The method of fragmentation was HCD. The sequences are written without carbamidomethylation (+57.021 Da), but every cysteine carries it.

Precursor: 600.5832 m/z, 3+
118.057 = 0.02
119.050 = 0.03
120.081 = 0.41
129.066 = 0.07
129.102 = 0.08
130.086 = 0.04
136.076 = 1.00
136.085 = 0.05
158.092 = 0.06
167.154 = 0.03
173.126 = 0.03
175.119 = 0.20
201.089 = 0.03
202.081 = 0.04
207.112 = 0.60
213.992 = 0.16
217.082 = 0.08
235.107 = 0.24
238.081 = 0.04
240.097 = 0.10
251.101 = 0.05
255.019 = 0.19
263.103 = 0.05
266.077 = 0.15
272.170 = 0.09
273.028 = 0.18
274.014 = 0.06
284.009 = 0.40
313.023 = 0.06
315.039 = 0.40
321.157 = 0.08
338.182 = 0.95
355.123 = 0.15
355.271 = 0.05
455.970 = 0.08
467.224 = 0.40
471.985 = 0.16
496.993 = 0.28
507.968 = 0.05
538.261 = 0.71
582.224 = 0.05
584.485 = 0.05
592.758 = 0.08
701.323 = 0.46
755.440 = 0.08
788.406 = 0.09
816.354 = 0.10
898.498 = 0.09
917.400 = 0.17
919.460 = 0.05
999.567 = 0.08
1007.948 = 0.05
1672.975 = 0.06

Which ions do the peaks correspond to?
175.12 is y1 +R; 338.18 is y2 +Y; 467.22 is y3 +E; 538.26 is y4 +A; 701.32 is y5 +Y; 816.35 is y6 +D; 917.40 is y7 +T; 235.11 is b2 +AY; 158.09 is y1-NH3; 321.16 is y2-NH3; 207.11 is a2; 217.08 is internal-TD; 263.10 is internal-DF; 120.08 is Imm-F; 136.08 is Imm-Y

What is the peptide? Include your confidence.
AYEQDFETDYAEYR
P(correct): 99%

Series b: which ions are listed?
b2.

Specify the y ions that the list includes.
y1, y2, y3, y4, y5, y6 and y7.